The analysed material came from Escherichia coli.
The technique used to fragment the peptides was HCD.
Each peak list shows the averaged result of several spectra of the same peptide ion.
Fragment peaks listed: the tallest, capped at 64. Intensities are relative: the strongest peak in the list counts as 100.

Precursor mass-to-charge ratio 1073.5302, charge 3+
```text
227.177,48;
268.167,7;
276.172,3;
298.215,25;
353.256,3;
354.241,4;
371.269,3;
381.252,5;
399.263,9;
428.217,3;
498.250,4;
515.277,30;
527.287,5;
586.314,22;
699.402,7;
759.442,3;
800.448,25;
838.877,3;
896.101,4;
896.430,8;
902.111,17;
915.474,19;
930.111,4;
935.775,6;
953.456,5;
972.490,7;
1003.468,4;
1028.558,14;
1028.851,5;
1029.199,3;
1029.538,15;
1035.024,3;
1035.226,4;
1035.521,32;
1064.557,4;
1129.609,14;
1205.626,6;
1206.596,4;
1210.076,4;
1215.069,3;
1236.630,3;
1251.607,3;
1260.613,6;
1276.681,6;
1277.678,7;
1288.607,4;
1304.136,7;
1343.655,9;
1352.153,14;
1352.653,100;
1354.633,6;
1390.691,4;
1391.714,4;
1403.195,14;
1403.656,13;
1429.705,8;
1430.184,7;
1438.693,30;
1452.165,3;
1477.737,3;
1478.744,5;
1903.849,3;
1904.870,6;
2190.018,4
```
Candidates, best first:
1. LLATPSTC[+57.0215]VQFKPHC[+57.0215]SN[+0.9840]FTLDTIAPGWR	70%
2. LLATPSTC[+57.0215]VQ[+0.9840]FKPHC[+57.0215]SNFTLDTIAPGWR	30%
Protein match: 3',5'-cyclic adenosine monophosphate phosphodiesterase CpdA (cpdA, P0AEW4)
Residues: 217-244
What each peak is under the best match:
227.177: b_2
515.277: y_4
800.448: y_7
298.215: b_3
586.314: y_5
915.474: y_8
1028.558: y_9
1129.609: y_10
1343.655: b_24-H2O++
399.263: b_4
1429.705: b_26++
1430.184: b_26++ isotope
699.402: y_6
1277.678: y_11 isotope
1276.681: y_11
1260.613: b_22++
381.252: b_4-H2O
1478.744: y_13
498.250: y_4-NH3
1391.714: y_12
1210.076: b_21++
371.269: a_4
276.172: int FK
1251.607: b_22-H2O++